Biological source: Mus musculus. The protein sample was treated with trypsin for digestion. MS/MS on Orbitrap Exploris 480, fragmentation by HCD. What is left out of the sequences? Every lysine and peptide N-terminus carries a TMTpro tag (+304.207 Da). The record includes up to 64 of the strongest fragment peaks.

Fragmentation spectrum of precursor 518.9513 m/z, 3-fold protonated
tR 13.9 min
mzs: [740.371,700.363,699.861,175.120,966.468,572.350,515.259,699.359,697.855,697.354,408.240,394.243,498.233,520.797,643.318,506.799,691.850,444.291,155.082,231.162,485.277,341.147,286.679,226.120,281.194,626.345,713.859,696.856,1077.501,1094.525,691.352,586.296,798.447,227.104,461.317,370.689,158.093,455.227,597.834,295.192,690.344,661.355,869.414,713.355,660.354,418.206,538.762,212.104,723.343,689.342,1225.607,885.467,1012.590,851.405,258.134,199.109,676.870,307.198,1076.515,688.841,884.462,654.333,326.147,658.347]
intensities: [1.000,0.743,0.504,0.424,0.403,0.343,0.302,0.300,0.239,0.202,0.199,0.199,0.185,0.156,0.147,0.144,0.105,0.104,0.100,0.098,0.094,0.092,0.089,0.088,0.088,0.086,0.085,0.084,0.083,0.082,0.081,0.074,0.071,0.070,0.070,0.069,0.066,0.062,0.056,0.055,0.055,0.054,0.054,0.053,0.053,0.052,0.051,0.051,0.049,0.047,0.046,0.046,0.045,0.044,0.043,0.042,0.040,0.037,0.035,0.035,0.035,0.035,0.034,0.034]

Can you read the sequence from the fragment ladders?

The precursor ion at m/z 518.9513 carries charge 3+, so its neutral mass is 1553.832 Da.

With water plus a proton (19.018) as the starting point, the y ladder from the C-terminus reads:
y1 175.120: +156.102 = R
y ion 418.206: +243.086 = possibly D + Q, or E + N, or G + W (order not shown)
y ion 515.259: +97.053 = P
y ion 586.296: +71.037 = A
y ion 643.318: +57.022 = G
y ion 740.371: +97.053 = P
y ion 869.414: +129.043 = E
y ion 966.468: +97.054 = P
y ion 1094.525: +128.057 = Q
Going from the last y ion to the whole peptide (MH+): 460.31 = R with the terminal +304.21

From these steps alone: RQPEPGAP[gap 243.086]R.

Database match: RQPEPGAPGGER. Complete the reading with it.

243.086 Da is GGE, whose residues add up to 243.086.
Peptide mass: 1553.823 Da (calculated).

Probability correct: 0.99
Interpreted peaks: 155.08 int(PG), 158.09 y1-NH3+, 175.12 y1+, 199.11 int(PE-CO), 212.10 int(PGG), 226.12 int(QP), 227.10 int(PE), 231.16 b1++, 258.13 y5++, 286.68 b2-NH3++, 295.19 b2++, 341.15 int(PGGE), 370.69 y8++, 408.24 b4++, 418.21 y4+, 461.32 b1+, 485.28 b6++, 498.23 y5-NH3+, 515.26 y5+, 520.80 b7++, 538.76 y11-H2O++, 572.35 b2-NH3+, 586.30 y6+, 597.83 b9++, 626.35 b10++, 643.32 y7+, 723.34 y8-NH3+, 740.37 y8+, 798.45 b4-NH3+, 851.41 y9-H2O+, 869.41 y9+, 966.47 y10+, 1076.52 y11-H2O+, 1077.50 y11-NH3+, 1094.53 y11+